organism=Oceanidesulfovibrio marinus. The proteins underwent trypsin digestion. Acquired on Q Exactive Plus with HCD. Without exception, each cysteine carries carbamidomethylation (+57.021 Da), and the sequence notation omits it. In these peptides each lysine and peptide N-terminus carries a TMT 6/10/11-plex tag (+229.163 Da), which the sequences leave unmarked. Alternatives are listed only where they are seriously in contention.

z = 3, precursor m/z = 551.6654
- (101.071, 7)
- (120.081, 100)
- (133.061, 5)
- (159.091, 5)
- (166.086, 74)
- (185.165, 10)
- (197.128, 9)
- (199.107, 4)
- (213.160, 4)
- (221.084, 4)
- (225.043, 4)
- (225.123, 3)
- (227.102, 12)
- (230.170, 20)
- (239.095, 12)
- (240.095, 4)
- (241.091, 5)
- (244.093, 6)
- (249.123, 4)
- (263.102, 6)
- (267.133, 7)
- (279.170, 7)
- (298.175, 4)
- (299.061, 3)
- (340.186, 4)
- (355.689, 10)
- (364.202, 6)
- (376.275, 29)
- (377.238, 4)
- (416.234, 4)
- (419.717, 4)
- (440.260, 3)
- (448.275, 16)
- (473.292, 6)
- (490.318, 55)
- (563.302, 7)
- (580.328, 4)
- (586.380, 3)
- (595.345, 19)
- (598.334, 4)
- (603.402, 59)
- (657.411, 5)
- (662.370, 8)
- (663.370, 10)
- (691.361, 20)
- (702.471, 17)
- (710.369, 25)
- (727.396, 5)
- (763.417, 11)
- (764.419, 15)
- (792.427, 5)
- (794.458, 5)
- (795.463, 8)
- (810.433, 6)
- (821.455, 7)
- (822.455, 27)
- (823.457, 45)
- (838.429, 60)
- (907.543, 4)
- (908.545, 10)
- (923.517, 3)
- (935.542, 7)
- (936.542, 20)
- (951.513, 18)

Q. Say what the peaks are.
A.
  376.275 y1
  490.318 y2
  603.402 y3
  702.471 y4
  377.238 b1
  448.275 b2
  595.345 b3
  710.369 b4
  838.429 b5
  951.513 b6
  473.292 y2-NH3
  586.380 y3-NH3
  810.433 a5
  923.517 a6
  185.165 internal LV-CO
  213.160 internal LV
  244.093 internal DQ
  263.102 internal FD
  101.071 Q immonium
  120.081 F immonium
  230.170 whole tag

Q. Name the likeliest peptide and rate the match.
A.
- FAFDQLVLNK [99%]

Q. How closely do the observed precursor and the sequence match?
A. The deviation from the calculated m/z of 551.6641 is +2.4 ppm.

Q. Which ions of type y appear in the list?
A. y1, y2, y3 and y4.

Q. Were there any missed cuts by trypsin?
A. None.

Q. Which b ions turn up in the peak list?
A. b1, b2, b3, b4, b5 and b6.